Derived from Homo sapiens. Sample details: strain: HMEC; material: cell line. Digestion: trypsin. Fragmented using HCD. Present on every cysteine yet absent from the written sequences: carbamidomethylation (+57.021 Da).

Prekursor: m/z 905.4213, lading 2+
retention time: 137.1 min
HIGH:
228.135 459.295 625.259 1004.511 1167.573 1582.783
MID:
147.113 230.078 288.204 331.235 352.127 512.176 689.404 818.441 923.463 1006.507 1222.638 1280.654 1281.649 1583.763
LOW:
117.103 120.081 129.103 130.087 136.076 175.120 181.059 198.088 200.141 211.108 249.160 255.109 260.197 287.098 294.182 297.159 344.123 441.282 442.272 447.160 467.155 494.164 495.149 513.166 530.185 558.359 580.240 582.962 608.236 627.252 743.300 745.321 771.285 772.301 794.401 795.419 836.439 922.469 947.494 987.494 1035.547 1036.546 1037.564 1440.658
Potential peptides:
1. EGGGN[Deamidated]NLYGEEMVQALK | tentative
2. EGGGNN[Deamidated]LYGEEMVQALK | tentative
Too few site-determining ions to place the modification firmly.
Protein's organism: Homo sapiens
Observed mass: 1808.828 Da
Assigned peaks under the best match: 147.113 y1 | 260.197 y2 | 331.235 y3 | 459.295 y4 | 558.359 y5 | 689.404 y6 | 818.441 y7 | 947.494 y8 | 1004.511 y9 | 1167.573 y10 | 1280.654 y11 | 530.185 b6 | 129.103 y1-H2O | 130.087 y1-NH3 | 441.282 y4-H2O | 442.272 y4-NH3 | 987.494 y9-NH3 | 512.176 b6-H2O | 625.259 b7-H2O | 200.141 int NL-CO | 228.135 int NL | 230.078 int N[Deamidated]N | 287.098 int GN[Deamidated]N | 344.123 int GGN[Deamidated]N | 136.076 imm(Y) | 1281.649 y11 iso1